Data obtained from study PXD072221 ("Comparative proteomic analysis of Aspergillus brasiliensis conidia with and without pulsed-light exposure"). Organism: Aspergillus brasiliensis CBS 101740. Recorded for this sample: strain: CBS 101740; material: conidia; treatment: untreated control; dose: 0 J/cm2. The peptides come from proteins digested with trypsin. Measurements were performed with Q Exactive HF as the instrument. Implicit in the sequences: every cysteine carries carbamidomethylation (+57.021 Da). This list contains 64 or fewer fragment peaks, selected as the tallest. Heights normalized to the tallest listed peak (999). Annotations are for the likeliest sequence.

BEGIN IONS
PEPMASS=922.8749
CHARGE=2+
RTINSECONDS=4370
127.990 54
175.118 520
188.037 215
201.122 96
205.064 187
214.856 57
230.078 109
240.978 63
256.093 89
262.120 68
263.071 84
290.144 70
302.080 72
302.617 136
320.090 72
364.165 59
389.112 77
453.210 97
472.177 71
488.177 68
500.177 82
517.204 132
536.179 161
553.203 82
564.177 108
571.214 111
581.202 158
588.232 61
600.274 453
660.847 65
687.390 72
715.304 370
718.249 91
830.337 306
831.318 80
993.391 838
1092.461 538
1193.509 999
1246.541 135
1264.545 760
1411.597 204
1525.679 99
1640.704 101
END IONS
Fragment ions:
* 175.118 = y1
* 290.144 = y2
* 453.210 = y3
* 600.274 = y4
* 715.304 = y5
* 830.337 = y6
* 993.391 = y7
* 1092.461 = y8
* 1193.509 = y9
* 1264.545 = y10
* 1411.597 = y11
* 1525.679 = y12
* 1640.704 = y13
* 205.064 = b2
* 320.090 = b3
* 581.202 = b5
* 1246.541 = y10-18
* 256.093 = b3-64
* 302.080 = b3-18
* 517.204 = b5-64
* 564.177 = b5-17
* 553.203 = a5
* 201.122 = int. TV
* 230.078 = int. DN
* 262.120 = int. NF
* 263.071 = int. M[+15.9949]D
Candidate peptides:
  GM[+15.9949]DNFATVYDDFYDR	0.99
Modified residues: oxidation on M2 | Elemental formula: C81H109N19O29S | Calculated monoisotopic mass: 1843.7359 Da | Precursor mass error: -0.4 ppm | Bond coverage: 13 of 14 | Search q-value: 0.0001 | Protein: T6SS Phospholipase effector Tle1-like catalytic domain-containing protein (ASPBRDRAFT_167625, A0A1L9V2E8) | Organism: Aspergillus brasiliensis | Precursor neutral mass: 1843.735 Da